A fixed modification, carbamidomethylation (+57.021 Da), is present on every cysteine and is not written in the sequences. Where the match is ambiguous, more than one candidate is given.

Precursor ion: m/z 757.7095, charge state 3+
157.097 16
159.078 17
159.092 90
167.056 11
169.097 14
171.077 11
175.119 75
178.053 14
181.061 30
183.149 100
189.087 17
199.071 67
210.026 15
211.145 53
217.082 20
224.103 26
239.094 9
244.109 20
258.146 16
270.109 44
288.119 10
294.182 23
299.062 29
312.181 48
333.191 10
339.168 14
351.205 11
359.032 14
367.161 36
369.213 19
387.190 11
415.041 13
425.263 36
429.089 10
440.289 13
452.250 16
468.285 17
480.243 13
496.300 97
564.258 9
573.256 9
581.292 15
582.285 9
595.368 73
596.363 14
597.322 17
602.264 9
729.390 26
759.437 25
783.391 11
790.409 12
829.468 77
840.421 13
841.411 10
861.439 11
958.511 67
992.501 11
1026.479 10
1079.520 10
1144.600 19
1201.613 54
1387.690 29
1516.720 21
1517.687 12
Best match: ESAPLTGVEGEGWEAYVALHR, 0.99
Modifications: none | Molecular formula: C101H151N27O33 | Error: +4.4 ppm | Explained intensity: 73% | Bond coverage: 13 of 20 | Protein match: Uncharacterized protein (LtaPh_3315600, A0A640KQV2) | Species: Leishmania tarentolae | Neutral mass: 2270.107 Da | Order taken from the database: E1-S2, P4-V8, G10-E11, A15-Y16
Identified fragments:
157.097	internal GV
159.078	internal SA
159.092	imm W
169.097	internal AP
175.119	y1
183.149	internal PL-CO
189.087	a2
199.071	b2-H2O
211.145	internal PL
217.082	b2
244.109	internal GW
258.146	internal TGV
270.109	b3-H2O
288.119	b3
312.181	y2
367.161	b4-H2O
369.213	internal SAPL
387.190	internal TGVE
425.263	y3
468.285	internal PLTGV
480.243	b5-H2O
496.300	y4
581.292	b6-H2O
595.368	y5
597.322	internal PLTGVE
829.468	y7
958.511	y8
992.501	y18++
1144.600	y9
1201.613	y10
1387.690	y12
1516.720	y13

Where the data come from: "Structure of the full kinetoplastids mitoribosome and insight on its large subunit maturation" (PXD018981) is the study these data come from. Species listed for the study: Leishmania tarentolae and Trypanosoma cruzi cruzi. The proteins underwent trypsin digestion. Measured on Q Exactive.